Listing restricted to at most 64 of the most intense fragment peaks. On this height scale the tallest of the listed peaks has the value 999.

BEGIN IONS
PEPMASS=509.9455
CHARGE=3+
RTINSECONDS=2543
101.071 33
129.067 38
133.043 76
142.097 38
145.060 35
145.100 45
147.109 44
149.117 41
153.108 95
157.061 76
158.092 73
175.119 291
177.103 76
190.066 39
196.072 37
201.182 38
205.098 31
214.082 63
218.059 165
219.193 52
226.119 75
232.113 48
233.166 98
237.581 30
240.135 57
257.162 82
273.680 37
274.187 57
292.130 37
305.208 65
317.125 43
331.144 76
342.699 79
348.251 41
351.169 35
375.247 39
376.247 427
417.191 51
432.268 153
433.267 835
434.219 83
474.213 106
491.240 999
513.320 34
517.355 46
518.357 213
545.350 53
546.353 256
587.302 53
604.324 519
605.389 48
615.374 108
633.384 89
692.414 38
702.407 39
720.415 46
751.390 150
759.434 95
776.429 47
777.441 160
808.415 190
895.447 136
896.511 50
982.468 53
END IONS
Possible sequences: {"(itraq8)-AGLSSGFIGC(cam)VR": "99%"}
Modified residues: an iTRAQ 8-plex tag on the N-terminus and carbamidomethylation on C10
Formula: C59[13C]7H110N19[15N]O19S
Calculated mass: 1526.8182 Da
Precursor mass error: -2.3 ppm
Backbone bonds with an ion: 11 of 11
Precursor neutral mass: 1526.815 Da
Stretches of unproven order: none
Annotation: 491.24 = y4+, 433.27 = b2+, 604.32 = y5+, 376.25 = b1+, 175.12 = y1+, 546.35 = b3+, 518.36 = a3+, 808.42 = y7+, 218.06 = GC(cam) internal, 777.44 = b6+, 751.39 = y6+, 895.45 = y8+, 615.37 = b4-H2O+, 474.21 = y4-NH3+, 759.43 = b6-H2O+, 633.38 = b4+, 434.22 = y3+, 257.16 = y2-NH3+, 177.10 = GF-CO internal, 331.14 = IGC(cam) internal, 133.04 = immonium C(cam), 158.09 = y1-NH3+, 274.19 = y2+, 587.30 = y5-NH3+, 982.47 = y9+, 417.19 = y3-NH3+, 605.39 = a4+, 720.42 = b5+, 348.25 = a1+, 702.41 = b5-H2O+, 190.07 = GC(cam)-CO internal, 292.13 = SGF internal, 145.06 = SG internal, 205.10 = GF internal

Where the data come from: Material from Capra hircus was analysed. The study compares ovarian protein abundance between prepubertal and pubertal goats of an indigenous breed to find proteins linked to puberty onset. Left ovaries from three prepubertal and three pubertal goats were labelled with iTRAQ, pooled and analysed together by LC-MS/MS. Sample details: strain: Anhui white goat; material: ovary; itraq mix: prepubertal and pubertal ovaries. The proteins were cleaved with trypsin. Acquisition instrument: Q Exactive HF.